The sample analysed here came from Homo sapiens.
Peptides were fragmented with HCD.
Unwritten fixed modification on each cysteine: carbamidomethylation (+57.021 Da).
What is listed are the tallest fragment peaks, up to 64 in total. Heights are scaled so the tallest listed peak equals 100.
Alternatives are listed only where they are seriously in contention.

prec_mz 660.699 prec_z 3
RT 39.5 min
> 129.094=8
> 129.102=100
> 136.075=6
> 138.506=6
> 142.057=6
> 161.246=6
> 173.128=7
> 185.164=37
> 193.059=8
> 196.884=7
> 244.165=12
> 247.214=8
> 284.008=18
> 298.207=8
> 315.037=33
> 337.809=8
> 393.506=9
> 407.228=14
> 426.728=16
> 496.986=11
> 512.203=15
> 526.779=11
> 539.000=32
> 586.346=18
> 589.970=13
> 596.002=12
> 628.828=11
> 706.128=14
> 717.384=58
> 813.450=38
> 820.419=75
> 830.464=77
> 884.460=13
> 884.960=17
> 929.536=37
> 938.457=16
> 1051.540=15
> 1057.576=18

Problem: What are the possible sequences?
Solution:
1) LVKPNANDAQVLMWRPK | 0.99

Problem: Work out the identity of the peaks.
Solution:
| m/z | ion |
|---|---|
| 244.165 | y2 +PK |
| 586.346 | y4 +WR |
| 717.384 | y5 +M |
| 830.464 | y6 +L |
| 929.536 | y7 +V |
| 1057.576 | y8 +Q |
| 820.419 | y14^2+ |
| 884.460 | y15^2+ +K |
| 426.728 | b8^2+ |
| 1051.540 | b10 +AQ |
| 129.102 | y1-H2O |
| 813.450 | y6-NH3 |
| 407.228 | y6-NH3^2+ |
| 185.164 | a2 |
| 512.203 | internal PNAND |
| 884.960 | y15^2+ 13C |

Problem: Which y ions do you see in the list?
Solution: y2, y4, y5, y6, y7, y8, y14 and y15.

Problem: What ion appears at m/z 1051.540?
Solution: You are looking at b10 at m/z 1051.540, which corresponds to the first 10 residues (LVKPNANDAQ), charge 1+.